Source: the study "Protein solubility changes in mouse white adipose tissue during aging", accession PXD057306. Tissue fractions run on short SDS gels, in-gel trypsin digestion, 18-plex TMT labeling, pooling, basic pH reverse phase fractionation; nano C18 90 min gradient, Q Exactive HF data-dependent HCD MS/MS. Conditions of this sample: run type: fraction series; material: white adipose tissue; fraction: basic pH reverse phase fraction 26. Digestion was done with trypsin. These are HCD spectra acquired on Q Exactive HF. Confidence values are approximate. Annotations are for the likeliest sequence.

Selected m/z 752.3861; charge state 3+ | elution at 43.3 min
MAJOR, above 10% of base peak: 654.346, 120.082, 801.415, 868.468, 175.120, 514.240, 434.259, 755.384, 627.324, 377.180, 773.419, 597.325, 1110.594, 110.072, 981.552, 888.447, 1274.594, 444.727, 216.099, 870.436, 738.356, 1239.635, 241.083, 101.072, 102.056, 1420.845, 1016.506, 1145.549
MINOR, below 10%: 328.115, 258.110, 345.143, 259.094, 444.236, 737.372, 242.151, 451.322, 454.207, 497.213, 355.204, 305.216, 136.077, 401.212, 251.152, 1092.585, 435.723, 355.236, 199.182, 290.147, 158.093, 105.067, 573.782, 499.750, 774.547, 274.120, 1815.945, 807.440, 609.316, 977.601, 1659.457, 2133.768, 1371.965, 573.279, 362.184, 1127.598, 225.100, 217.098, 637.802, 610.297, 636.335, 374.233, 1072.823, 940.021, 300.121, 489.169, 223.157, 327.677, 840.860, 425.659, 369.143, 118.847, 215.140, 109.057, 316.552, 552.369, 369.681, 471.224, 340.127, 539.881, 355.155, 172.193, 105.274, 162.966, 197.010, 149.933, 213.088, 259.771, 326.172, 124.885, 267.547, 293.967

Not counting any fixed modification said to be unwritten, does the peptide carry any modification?
Yes - a TMTpro tag on the N-terminus.

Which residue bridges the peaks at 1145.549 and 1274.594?
Delta = 129.045; match: glutamate (E) (residue mass 129.043).

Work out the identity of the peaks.
175.120 -> y1 +R, 290.147 -> y2 +D, 377.180 -> y3 +S, 514.240 -> y4 +H, 627.324 -> y5 +L, 755.384 -> y6 +Q, 868.468 -> y7 +L, 981.552 -> y8 +I, 1110.594 -> y9 +E, 1239.635 -> y10 +E, 434.259 -> b1 +[+304.2071]-E, 597.325 -> b2 +Y, 654.346 -> b3 +G, 801.415 -> b4 +F, 888.447 -> b5 +S, 1016.506 -> b6 +Q, 1145.549 -> b7 +E, 1274.594 -> b8 +E, 158.093 -> y1-NH3, 497.213 -> y4-NH3, 609.316 -> y5-H2O, 610.297 -> y5-NH3, 737.372 -> y6-H2O, 738.356 -> y6-NH3, 369.681 -> y6-NH3++, 1092.585 -> y9-H2O, 636.335 -> b3-H2O, 870.436 -> b5-H2O, 773.419 -> a4, 216.099 -> int. SQ, 223.157 -> int. LH-CO, 225.100 -> int. HS, 241.083 -> int. EE-H2O, 242.151 -> int. LQ, 251.152 -> int. LH, 258.110 -> int. QE, 259.094 -> int. EE, 340.127 -> int. HSD, 345.143 -> int. SQE, 355.236 -> int. ILQ, 101.072 -> immonium Q, 102.056 -> immonium E, 110.072 -> immonium H, 120.082 -> immonium F, 136.077 -> immonium Y, 305.216 -> cleaved tag

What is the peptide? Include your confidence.
[+304.2071]-EYGFSQEEILQLHSDR
Confidence in the match: confident
Next best: none found

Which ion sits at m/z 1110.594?
The identity of the m/z 1110.594 peak is y9: the last 9 residues (EILQLHSDR), charge 1+.

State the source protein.
Alpha-methylacyl-CoA racemase (Amacr, O09174), residues 355 to 370.

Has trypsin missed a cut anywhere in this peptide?
No site was missed.